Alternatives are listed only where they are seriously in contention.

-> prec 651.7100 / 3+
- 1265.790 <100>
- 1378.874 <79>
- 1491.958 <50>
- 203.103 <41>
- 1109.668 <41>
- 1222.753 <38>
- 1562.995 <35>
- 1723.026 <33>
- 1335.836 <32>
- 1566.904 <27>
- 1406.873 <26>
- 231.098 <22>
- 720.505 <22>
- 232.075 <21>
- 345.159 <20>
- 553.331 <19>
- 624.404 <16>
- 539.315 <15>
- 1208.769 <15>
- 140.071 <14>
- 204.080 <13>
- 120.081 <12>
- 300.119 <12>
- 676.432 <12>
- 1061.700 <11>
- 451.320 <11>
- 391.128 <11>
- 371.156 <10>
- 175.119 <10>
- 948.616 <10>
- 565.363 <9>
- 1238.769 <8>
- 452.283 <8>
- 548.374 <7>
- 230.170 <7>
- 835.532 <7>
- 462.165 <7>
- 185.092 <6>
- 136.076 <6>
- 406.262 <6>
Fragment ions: 120.081: imm(F), 175.119: y1, 203.103: a2, 204.080: int(C(cam)A-CO), 231.098: b2, 232.075: int(C(cam)A), 345.159: int(C(cam)AL), 391.128: b3, 462.165: b4, 720.505: y3, 835.532: y4, 948.616: y5, 1061.700: y6, 1208.769: y7, 1265.790: y8, 1378.874: y9, 1491.958: y10, 1562.995: y11, 1723.026: y12
Peptide call: TEC(cam)ALLGFILDLK(tmtpro)R
Match probability: 65%
Competing matches: TEC(cam)ALLGFLLDLK(tmtpro)R (confidence 35%)
I/L variants: identical fragment masses.
Precursor neutral mass: 1952.108 Da

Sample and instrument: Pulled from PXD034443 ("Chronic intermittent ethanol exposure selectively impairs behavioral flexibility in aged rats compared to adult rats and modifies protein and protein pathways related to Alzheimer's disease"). The sample material stems from Rattus norvegicus. Experimental condition: material: hippocampus; time: young adult (8 weeks old at start); tmt mix: ethanol gavage and water gavage rats; fraction: 16. Peptides were generated by digestion with trypsin. Instrument = Q Exactive HF.